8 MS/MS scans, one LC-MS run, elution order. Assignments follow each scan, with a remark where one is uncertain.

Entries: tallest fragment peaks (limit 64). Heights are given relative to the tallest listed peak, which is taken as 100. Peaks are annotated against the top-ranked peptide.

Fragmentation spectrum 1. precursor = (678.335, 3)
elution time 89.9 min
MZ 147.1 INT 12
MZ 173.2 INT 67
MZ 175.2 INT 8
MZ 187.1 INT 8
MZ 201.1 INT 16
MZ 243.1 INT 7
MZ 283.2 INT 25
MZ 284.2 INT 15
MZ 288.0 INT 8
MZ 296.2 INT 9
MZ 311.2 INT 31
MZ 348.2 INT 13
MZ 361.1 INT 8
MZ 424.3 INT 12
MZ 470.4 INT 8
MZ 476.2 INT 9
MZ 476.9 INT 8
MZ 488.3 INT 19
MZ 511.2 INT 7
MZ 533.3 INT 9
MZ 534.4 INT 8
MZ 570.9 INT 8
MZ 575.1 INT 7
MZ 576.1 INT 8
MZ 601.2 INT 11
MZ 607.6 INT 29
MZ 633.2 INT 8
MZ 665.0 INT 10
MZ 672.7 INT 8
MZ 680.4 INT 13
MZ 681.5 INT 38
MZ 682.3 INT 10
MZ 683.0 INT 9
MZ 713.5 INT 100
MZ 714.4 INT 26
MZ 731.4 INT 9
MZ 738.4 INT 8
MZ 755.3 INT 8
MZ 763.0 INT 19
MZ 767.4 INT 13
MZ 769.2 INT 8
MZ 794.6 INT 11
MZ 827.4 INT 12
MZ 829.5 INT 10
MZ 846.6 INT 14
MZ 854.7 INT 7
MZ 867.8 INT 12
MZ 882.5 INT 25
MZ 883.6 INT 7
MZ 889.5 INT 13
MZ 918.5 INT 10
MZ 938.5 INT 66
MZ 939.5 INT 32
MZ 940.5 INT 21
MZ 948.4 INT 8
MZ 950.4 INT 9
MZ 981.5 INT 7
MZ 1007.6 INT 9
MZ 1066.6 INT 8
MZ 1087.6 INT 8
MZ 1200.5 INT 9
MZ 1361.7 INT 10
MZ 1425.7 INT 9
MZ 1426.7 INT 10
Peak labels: 147.1: y1 +K; 846.6: y7; 1200.5: y10 +PEQ; 601.2: y10++; 981.5: y17++; 201.1: b2 +AE; 288.0: b3 +S; 680.4: b13++; 794.6: b14++ +C[Nethylmaleimide]; 173.2: a2; 672.7: precursor-H2O+++
Matches:
1. AESLIGVYPEQGDC[Nethylmaleimide]VISK: 0.80
2. SIFYVPEMKPSMFDVSR: 0.10
More than one sequence is compatible with the scan.

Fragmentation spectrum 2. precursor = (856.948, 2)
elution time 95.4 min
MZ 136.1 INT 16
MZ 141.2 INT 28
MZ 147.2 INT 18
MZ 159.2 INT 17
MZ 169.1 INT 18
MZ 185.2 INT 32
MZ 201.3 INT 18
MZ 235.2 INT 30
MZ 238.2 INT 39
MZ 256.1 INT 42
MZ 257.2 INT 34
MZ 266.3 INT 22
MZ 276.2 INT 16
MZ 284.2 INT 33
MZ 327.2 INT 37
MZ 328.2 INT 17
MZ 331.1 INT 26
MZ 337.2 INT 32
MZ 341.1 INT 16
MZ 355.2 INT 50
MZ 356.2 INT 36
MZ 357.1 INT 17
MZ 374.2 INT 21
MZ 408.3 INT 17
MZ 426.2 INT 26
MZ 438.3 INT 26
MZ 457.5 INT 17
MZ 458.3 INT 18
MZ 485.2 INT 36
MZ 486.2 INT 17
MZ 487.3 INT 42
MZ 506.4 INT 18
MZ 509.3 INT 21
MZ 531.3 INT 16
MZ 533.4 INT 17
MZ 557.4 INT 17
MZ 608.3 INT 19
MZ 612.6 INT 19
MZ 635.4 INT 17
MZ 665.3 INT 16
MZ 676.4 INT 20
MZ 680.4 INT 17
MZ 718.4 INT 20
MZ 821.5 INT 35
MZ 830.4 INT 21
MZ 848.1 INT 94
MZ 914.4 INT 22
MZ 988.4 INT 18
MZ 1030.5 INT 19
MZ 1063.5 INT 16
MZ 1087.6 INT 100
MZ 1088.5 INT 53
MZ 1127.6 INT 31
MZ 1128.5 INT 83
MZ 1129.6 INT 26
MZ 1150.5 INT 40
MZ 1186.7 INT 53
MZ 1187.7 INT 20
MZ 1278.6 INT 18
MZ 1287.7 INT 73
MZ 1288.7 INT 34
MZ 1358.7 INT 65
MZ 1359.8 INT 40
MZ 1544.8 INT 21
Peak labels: 147.2: y1 +K; 374.2: y3 +NL; 487.3: y4 +L; 830.4: y6 +C[Nethylmaleimide]D; 1030.5: y8 +SI; 1087.6: y9 +G; 1186.7: y10 +V; 1287.7: y11 +T; 1358.7: y12 +A; 1544.8: y14 +SV; 821.5: y15++ +P; 169.1: b2 +AP; 256.1: b3 +S; 355.2: b4 +V; 426.2: b5 +A; 635.4: y11-H2O++; 238.2: b3-H2O; 337.2: b4-H2O; 408.3: b5-H2O; 509.3: b6-H2O; 608.3: b7-H2O; 665.3: b8-H2O; 141.2: a2; 327.2: a4; 848.1: precursor-H2O++; 1088.5: y9 isotope; 1187.7: y10 isotope; 1288.7: y11 isotope; 1359.8: y12 isotope
Matches:
1. APSVATVGSIC[Nethylmaleimide]DLNLK: 0.99
Monoisotopic mass: 1711.8815 Da
Intensity explained: 56%
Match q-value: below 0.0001
Protein: Filamin-B (FLNB, O75369)

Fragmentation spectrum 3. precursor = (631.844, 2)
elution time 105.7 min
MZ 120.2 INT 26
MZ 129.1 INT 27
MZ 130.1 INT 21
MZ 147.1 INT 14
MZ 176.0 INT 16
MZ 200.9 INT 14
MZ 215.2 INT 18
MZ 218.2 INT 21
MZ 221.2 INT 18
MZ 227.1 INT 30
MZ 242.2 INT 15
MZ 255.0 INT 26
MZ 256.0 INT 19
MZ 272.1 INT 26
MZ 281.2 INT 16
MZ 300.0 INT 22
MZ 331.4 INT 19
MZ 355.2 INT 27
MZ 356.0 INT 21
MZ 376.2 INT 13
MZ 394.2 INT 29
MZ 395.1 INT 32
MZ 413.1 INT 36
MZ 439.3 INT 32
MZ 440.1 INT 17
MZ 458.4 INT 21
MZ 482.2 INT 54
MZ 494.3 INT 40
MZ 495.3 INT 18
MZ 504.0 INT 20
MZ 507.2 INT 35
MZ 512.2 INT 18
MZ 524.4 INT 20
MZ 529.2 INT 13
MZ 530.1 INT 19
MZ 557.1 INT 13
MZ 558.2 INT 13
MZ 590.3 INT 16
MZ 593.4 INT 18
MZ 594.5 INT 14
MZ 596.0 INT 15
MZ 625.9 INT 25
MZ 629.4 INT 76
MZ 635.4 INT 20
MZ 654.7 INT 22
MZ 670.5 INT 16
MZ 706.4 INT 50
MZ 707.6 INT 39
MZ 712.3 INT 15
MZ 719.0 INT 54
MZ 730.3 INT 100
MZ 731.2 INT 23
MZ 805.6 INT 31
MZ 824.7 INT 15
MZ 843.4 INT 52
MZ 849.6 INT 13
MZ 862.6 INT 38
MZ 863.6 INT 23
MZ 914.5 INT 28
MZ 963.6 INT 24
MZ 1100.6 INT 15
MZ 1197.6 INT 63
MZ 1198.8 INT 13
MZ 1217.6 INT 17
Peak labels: 147.1: y1 +K; 218.2: y2 +A; 331.4: y3 +L; 494.3: y4 +Y; 593.4: y5 +V; 706.4: y6 +L; 805.6: y7 +V; 862.6: y8 +G; 963.6: y9 +T; 482.2: y9++; 300.0: b2 +C[Nethylmaleimide]A; 670.5: b6; 129.1: y1-H2O; 914.5: b8-H2O; 272.1: a2; 863.6: y8 isotope
Matches:
1. C[Nethylmaleimide]ATGVLVYLAK: 0.99
Monoisotopic mass: 1261.6740 Da
Intensity explained: 27%
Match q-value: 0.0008

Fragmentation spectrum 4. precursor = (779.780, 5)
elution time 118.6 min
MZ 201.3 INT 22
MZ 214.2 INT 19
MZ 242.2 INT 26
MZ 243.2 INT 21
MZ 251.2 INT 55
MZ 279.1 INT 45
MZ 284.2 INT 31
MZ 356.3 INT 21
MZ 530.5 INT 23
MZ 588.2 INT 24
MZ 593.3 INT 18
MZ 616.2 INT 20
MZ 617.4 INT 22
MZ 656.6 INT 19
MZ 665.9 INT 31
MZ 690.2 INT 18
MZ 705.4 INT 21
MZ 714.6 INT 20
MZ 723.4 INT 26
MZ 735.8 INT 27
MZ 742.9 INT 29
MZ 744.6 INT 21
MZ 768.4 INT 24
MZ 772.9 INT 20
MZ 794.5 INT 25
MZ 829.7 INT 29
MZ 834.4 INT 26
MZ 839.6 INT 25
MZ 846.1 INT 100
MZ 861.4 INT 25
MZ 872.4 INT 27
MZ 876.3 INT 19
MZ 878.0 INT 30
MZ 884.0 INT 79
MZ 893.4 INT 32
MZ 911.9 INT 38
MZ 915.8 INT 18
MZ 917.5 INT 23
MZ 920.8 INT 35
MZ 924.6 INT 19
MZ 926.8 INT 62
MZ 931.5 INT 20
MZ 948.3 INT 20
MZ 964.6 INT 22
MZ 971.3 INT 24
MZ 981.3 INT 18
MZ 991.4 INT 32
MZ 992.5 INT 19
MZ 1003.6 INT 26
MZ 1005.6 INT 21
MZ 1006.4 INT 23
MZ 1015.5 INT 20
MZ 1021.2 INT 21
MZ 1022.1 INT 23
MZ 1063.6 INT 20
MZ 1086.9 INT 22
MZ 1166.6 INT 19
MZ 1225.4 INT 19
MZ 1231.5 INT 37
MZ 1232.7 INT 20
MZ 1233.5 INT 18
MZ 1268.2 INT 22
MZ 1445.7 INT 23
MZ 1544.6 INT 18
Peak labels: 284.2: y2 +HK; 872.4: y7; 1003.6: y8 +M; 1231.5: y9 +C[Nethylmaleimide]; 616.2: y9++; 665.9: y10++ +V; 723.4: y11++ +D; 1544.6: y12 +V; 772.9: y12++; 829.7: y13++ +I; 893.4: y14++ +Q; 1006.4: y16++ +IL; 1063.6: y17++ +N; 1268.2: y21++; 846.1: y21+++; 926.8: y23+++ +EL; 1021.2: y26+++ +GNL; 279.1: b2 +DY; 834.4: b7; 1005.6: b9 +GN; 251.2: a2; 593.3: a5; 1445.7: y11 or y24++; 1232.7: y9 isotope
Matches:
1. DYTQINVGNLELSANHNILQIVDVC[Nethylmaleimide]MESEKDHK: 0.99
Monoisotopic mass: 3893.8564 Da
Intensity explained: 44%
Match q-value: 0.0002

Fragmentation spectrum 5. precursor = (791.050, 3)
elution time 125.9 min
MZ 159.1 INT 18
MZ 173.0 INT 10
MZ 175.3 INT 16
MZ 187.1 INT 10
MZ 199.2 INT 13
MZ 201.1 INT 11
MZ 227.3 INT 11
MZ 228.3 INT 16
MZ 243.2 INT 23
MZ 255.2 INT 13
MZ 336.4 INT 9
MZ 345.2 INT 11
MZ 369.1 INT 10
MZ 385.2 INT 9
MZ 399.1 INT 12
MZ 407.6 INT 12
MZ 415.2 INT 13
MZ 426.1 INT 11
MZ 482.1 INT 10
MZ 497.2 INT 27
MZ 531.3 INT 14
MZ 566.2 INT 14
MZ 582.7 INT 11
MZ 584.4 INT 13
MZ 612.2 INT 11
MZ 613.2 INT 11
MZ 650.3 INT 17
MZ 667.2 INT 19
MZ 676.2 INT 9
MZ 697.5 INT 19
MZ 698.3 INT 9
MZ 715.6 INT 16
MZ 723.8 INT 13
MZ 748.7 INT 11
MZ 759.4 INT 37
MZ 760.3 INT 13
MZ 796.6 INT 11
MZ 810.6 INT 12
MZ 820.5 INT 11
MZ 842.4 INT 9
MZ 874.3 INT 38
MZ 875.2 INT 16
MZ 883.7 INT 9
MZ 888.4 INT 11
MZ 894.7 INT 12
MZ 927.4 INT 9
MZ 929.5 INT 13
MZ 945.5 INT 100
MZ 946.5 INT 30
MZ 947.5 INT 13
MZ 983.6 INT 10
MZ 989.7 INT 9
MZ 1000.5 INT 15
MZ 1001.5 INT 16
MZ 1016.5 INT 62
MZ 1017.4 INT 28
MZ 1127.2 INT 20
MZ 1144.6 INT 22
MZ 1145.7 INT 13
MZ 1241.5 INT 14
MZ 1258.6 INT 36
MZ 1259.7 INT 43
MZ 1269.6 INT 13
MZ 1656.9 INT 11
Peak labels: 175.3: y1 +R; 345.2: y3 +GI; 531.3: y4 +W; 759.4: y5 +C[Nethylmaleimide]; 874.3: y6 +D; 945.5: y7 +A; 1016.5: y8 +A; 1144.6: y9 +Q; 1258.6: y10 +N; 1656.9: y14; 929.5: b9; 1000.5: b10 +A; 199.2: b2-H2O; 497.2: b5-H2O; 159.1: W immonium; 760.3: y5 isotope; 875.2: y6 isotope; 946.5: y7 isotope; 1017.4: y8 isotope; 1145.7: y9 isotope
Matches:
1. ESLNASIVDAINQAADC[Nethylmaleimide]WGIR: 0.99
Monoisotopic mass: 2370.1274 Da
Intensity explained: 48%
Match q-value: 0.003
Protein: Stomatin-like protein 2, mitochondrial (STOML2, Q9UJZ1)

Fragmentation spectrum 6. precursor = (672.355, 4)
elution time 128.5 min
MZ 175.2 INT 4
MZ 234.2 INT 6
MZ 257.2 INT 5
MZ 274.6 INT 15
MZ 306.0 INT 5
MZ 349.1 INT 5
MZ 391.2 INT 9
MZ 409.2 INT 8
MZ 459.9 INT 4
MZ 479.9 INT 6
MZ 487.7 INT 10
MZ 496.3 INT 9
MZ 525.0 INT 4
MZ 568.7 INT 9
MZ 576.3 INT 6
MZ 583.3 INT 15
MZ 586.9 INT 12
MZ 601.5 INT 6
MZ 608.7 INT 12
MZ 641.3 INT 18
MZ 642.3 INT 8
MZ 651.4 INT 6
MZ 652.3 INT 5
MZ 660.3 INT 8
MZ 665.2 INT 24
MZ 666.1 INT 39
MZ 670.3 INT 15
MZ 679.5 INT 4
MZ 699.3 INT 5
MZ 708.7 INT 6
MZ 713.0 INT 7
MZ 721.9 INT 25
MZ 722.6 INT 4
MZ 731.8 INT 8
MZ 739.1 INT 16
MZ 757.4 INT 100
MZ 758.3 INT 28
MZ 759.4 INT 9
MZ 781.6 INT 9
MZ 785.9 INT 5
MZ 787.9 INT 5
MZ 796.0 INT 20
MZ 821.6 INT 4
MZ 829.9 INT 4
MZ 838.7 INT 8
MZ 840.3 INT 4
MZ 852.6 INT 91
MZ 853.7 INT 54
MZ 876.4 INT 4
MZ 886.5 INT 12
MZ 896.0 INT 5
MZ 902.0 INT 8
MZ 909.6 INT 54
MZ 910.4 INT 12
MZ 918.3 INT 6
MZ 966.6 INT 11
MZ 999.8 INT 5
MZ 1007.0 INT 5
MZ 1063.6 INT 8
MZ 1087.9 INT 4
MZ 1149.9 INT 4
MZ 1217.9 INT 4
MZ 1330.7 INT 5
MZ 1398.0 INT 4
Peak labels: 175.2: y1 +R; 409.2: y3 +SF; 496.3: y4 +S; 583.3: y5 +S; 670.3: y6 +S; 757.4: y7 +S; 679.5: y12++; 391.2: b3 +DQF; 641.3: b5 +LH; 608.7: b10++; 665.2: b11++ +L; 721.9: b12++ +L; 852.6: b14++ +FN; 713.0: b12-H2O++; 642.3: b5 isotope; 758.3: y7 isotope
Matches:
1. DQFLHPIDLHLLFNLISSSSSFR: 0.99
Monoisotopic mass: 2685.3915 Da
Intensity explained: 45%
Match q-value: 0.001

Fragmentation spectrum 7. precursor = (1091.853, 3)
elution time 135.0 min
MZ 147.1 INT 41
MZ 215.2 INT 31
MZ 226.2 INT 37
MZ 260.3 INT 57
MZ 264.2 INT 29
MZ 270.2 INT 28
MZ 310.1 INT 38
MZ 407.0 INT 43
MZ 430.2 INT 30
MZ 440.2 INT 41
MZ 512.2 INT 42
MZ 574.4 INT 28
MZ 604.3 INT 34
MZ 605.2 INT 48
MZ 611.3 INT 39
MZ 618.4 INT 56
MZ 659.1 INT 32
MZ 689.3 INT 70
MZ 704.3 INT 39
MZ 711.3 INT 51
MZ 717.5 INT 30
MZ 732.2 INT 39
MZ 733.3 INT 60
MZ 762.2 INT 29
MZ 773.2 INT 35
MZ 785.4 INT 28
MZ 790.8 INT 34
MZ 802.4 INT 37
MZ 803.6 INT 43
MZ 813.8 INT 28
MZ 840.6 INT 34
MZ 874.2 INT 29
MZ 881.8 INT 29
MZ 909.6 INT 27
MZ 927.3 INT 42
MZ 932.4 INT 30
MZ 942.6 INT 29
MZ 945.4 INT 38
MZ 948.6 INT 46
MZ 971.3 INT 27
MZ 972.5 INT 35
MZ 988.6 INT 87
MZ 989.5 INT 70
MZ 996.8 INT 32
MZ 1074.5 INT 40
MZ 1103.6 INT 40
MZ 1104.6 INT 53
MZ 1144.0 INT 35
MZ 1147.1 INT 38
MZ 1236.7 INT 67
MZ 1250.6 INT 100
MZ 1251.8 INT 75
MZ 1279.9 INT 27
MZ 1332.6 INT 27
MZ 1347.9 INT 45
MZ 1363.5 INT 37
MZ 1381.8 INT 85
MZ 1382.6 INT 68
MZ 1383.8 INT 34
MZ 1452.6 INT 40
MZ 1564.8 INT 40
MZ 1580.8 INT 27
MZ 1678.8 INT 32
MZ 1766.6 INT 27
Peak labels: 147.1: y1 +K; 260.3: y2 +I; 574.4: y5 +NTV; 689.3: y6 +D; 802.4: y7 +L; 988.6: y8 +W; 1103.6: y9 +D; 1250.6: y10 +F; 1381.8: y11 +M; 1452.6: y12 +A; 704.3: b6; 945.4: b9 +AAV; 790.8: b14++; 785.4: y7-NH3; 971.3: y8-NH3; 215.2: a2 or b4++; 1236.7: b21++ or b11; 1251.8: y10 isotope; 1382.6: y11 isotope
Matches:
1. LEDAM[Oxidation]QAAVQYQDTLQAMFDWLDNTVIK: 0.99
Monoisotopic mass: 3272.5370 Da
Intensity explained: 37%
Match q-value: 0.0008

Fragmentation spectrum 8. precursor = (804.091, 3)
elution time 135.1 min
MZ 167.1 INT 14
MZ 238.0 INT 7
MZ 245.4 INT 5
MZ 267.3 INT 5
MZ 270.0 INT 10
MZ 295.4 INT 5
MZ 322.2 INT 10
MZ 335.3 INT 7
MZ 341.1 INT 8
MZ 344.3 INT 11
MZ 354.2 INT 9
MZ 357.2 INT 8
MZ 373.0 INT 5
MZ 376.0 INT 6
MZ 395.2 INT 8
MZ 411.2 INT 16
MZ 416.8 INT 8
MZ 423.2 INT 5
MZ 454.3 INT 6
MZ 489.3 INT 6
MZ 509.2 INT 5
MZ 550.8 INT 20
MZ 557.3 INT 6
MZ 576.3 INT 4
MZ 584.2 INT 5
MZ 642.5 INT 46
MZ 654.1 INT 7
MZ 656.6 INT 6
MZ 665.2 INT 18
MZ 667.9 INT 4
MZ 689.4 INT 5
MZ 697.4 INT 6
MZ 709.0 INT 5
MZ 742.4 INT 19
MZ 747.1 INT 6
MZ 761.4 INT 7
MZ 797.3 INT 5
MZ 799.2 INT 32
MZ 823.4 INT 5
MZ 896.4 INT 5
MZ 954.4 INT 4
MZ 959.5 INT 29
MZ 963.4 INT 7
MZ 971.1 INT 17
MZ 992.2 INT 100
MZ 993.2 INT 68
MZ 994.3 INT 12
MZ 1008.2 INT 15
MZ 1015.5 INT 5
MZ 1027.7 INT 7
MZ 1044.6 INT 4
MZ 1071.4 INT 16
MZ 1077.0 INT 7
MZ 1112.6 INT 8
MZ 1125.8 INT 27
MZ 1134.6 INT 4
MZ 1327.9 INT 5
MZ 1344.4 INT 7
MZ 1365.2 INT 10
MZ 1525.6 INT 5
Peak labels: 584.2: y5; 550.8: y10++; 642.5: y12++ +AL; 742.4: y14++ +VT; 799.2: y15++ +I; 992.2: y18++ +GC[Nethylmaleimide]T; 1027.7: y19++ +A; 1071.4: y20++ +S; 270.0: b3 +DGP; 357.2: b4 +S; 656.6: b13++; 354.2: y3-NH3; 697.4: y6-H2O
Matches:
1. DGPSAGC[Nethylmaleimide]TIVTALLSLAMGRPVR: 0.90
Monoisotopic mass: 2409.2508 Da
Intensity explained: 38%
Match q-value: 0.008
Protein: Lon protease homolog, mitochondrial (LONP1, P36776)

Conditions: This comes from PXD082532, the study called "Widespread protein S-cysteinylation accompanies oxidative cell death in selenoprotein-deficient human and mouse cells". The study covers Homo sapiens and Mus musculus. Protease used: trypsin. Which instrument and fragmentation? Orbitrap Fusion Lumos and HCD. MS2 resolution: low (0.5 m/z tolerance).